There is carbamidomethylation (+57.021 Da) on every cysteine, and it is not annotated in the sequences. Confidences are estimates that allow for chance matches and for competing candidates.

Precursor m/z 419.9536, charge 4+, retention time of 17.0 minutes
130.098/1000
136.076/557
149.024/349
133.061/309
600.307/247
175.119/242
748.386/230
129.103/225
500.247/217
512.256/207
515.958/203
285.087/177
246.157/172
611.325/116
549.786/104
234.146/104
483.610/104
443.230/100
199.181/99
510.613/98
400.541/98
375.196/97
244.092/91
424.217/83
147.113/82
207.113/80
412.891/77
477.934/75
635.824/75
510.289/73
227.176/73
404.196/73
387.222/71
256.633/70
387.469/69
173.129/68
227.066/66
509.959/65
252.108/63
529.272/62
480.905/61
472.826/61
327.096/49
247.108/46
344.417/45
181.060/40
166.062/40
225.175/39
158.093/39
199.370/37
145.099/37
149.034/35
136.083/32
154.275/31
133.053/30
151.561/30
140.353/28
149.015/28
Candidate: DQYATVNHHVHEAR (99%)
Mods: none
Molecular formula: C71H105N25O23
Theoretical neutral mass: 1675.7815 Da
Precursor error: +2.2 ppm
Protein: Sarcoma antigen 1 (SAGE1, Q9NXZ1)
Observed mass: 1675.785 Da
Peak annotations: imm. Y (136.076), y1-NH3 (158.093), y1 (175.119), b2-NH3 (227.066), b2 (244.092), y2 (246.157), y4^2 (256.633), y3 (375.196), y10^3 (400.541), y11^3 (424.217), y7^2 (443.230), y8^2 (500.247), y4 (512.256), y9^2 (549.786), y10^2 (600.307), y5 (611.325), y11^2 (635.824), y6 (748.386)

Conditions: The biological material was derived from Homo sapiens. Conditions of this sample: treatment: SP1 motif DNA; method: label-free; reduction/alkylation: TCEP and MMTS. Proteolysis: trypsin. Fragmentation: HCD.